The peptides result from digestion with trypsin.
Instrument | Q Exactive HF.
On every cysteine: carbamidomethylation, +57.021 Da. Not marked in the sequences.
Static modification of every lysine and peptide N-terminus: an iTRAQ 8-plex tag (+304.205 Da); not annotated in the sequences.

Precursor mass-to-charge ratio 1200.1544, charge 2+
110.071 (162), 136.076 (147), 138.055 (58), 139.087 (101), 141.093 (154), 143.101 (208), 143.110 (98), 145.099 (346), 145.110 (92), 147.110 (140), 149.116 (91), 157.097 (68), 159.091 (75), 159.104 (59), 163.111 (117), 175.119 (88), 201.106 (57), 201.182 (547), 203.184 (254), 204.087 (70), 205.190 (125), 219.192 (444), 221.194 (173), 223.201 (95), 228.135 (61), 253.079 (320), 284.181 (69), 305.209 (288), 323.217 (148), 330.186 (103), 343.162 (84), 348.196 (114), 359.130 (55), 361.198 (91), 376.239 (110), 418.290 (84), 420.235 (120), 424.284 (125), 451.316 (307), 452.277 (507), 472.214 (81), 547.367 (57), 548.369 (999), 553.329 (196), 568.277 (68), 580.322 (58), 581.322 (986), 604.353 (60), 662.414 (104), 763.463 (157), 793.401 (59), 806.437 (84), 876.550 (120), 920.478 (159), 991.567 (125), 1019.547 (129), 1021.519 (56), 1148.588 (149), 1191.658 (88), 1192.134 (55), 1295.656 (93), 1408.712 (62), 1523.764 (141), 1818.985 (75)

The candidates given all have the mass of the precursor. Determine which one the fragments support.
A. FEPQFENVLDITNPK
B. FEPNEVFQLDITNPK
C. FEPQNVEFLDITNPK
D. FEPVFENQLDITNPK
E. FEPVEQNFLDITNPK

C

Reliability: 99%
Assignments: 451.316 (y1), 548.369 (y2), 662.414 (y3), 763.463 (y4), 876.550 (y5), 991.567 (y6), 1818.985 (y13), 452.277 (b1), 581.322 (b2), 806.437 (b4), 920.478 (b5), 1019.547 (b6), 1148.588 (b7), 1295.656 (b8), 1523.764 (b10), 424.284 (a1), 553.329 (a2), 1191.658 (precursor-NH3++), 343.162 (int. NVE)